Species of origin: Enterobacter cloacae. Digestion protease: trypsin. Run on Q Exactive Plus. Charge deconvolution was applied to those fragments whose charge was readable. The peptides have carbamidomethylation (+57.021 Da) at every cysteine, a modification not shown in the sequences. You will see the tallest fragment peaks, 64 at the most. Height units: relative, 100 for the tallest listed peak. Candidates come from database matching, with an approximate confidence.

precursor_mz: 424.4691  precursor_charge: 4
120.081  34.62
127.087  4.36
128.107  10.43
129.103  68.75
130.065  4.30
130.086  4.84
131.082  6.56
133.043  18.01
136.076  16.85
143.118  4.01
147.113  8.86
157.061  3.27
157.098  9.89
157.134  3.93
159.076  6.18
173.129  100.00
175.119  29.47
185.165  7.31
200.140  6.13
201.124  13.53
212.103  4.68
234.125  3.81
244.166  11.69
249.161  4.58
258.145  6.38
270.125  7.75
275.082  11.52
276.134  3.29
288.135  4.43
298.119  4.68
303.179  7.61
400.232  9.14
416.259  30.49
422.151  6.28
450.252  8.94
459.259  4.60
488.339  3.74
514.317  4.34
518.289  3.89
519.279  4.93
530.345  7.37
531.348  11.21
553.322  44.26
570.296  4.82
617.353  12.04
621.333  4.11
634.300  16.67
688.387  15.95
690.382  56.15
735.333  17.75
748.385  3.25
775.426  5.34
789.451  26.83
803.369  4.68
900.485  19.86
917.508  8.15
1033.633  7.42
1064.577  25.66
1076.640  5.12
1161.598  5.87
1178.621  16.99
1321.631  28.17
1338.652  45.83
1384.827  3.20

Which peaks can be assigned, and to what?
- imm(F), 120.081
- int. GV-CO, 129.103
- imm(C(cam)), 133.043
- int. GV, 157.098
- a2, 173.129
- y1, 175.119
- b2, 201.124
- b3, 258.145
- int. CN, 275.082
- int. FQ, 276.134
- y2, 303.179
- y3, 416.259
- int. CNF, 422.151
- y7++, 459.259
- y4, 553.322
- y5, 690.382
- y6, 789.451
- y7-NH3, 900.485
- y7, 917.508
- y8, 1064.577
- y9-NH3, 1161.598
- y9, 1178.621
- y10-NH3, 1321.631
- y10, 1338.652

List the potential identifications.
1. SIGVCNFQVHHLQR (prob. 99%)

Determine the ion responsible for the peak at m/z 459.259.
m/z 459.259 is identified as y7++, representing the last 7 residues (QVHHLQR), charge 2+.